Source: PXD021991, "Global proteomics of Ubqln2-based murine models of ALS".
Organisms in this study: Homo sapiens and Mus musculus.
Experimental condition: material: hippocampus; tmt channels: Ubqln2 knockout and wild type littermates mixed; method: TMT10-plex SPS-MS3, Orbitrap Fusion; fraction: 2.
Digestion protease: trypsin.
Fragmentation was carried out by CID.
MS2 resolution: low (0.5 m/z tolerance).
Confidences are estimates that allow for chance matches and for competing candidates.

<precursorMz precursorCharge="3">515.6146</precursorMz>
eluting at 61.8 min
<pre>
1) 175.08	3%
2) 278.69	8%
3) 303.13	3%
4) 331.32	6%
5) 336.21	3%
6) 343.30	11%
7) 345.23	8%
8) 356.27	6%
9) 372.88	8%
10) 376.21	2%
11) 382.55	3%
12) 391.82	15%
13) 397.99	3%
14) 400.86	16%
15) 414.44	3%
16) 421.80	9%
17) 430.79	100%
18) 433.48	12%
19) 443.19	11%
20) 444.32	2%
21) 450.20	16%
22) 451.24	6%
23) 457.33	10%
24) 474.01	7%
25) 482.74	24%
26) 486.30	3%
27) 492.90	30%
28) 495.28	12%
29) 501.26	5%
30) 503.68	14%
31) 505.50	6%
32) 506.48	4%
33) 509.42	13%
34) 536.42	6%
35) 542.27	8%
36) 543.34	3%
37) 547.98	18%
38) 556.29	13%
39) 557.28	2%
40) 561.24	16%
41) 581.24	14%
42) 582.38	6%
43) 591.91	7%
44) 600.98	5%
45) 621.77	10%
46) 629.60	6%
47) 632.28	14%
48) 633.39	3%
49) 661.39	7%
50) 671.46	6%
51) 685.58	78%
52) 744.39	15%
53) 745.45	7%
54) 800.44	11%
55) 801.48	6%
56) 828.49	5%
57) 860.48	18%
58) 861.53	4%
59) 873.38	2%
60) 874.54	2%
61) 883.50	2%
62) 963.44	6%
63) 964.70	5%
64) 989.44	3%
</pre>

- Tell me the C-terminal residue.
  R, arginine.

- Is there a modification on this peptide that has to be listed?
  Yes, the following: a TMT 6/10/11-plex tag on the N-terminus.

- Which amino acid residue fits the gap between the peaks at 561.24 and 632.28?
  The step is 71.04; alanine (A) has residue mass 71.04 and matches it.

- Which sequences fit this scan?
  1. (tmt)-NVIEPMASEGLR (99%)

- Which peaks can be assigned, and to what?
  y1 175.08; b3(2+) 278.69; b4(2+) 343.30; y3 345.23; b5(2+) 391.82; y8-H2O(2+) 421.80; y8(2+) 430.79; b2 443.19; b2 iso1 444.32; b6(2+) 457.33; b7(2+) 492.90; y9(2+) 495.28; b8(2+) 536.42; b3 556.29; b3 iso1 557.28; y5 561.24; y6 632.28; y6 iso1 633.39; b11(2+) 685.58; y8 860.48; y8 iso1 861.53; y9 989.44

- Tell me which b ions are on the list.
  b2, b3, b4, b5, b6, b7, b8 and b11.

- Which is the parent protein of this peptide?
  Plasma membrane calcium-transporting ATPase 4 (Atp2b4, Q6Q477, Mus musculus), residues 626 to 637.

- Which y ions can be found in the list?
  y1, y3, y5, y6, y8 and y9.

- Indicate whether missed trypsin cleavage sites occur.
  The peptide contains none.